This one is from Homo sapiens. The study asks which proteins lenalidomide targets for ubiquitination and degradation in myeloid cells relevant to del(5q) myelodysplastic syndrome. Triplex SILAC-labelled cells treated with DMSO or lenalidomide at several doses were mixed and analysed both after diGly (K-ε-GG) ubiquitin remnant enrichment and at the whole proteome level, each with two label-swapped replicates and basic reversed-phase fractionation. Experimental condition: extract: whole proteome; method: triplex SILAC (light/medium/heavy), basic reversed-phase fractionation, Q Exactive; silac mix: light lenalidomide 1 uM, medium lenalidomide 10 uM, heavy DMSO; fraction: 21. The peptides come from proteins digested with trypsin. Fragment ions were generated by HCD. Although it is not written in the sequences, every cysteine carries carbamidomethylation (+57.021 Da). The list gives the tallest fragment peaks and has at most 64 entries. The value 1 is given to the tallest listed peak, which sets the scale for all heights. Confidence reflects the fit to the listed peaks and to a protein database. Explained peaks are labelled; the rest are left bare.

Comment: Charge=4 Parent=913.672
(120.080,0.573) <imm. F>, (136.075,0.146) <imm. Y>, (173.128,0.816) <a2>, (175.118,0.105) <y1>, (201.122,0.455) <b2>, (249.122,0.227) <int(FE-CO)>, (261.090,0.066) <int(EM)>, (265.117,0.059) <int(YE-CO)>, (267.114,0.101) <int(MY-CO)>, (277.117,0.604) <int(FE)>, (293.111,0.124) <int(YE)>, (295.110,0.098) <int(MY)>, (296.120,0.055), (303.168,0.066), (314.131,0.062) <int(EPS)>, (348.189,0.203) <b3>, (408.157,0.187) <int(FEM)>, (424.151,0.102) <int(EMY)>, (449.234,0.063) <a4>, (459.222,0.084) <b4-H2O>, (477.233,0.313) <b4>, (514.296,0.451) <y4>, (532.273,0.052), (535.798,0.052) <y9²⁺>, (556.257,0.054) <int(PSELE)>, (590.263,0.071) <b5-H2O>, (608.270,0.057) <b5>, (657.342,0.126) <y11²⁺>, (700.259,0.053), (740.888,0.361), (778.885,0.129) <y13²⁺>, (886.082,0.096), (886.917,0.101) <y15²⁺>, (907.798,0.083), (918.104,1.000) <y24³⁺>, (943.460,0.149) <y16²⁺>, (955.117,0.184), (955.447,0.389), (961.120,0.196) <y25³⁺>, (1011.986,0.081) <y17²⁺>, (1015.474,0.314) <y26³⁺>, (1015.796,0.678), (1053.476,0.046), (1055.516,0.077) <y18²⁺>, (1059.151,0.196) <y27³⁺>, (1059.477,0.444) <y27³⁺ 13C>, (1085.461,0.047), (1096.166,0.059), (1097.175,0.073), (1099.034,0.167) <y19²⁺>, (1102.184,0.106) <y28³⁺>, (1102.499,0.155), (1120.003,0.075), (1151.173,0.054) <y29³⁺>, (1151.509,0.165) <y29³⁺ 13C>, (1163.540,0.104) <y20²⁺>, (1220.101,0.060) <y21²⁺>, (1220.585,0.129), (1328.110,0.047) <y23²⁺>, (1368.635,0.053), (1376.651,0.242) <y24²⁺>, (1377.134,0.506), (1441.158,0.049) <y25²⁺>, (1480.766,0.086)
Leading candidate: SIFEMYEPSELESSHLTDQDNEIRATDLPER
Certainty: high
Competing matches: -
Mods: none; Formula: C155H239N41O59S; Theoretical neutral mass: 3650.6683 Da; Share of listed intensity explained: 73%; Bond coverage: 19 of 30; Protein match: Transcription elongation factor SPT6 (SUPT6H, Q7KZ85); Position in protein: 267-297; Stretches of unproven order: S1-I2, S9-E10, T17-D18, Q19-D20, N21-E22, I23-D27, L28-E30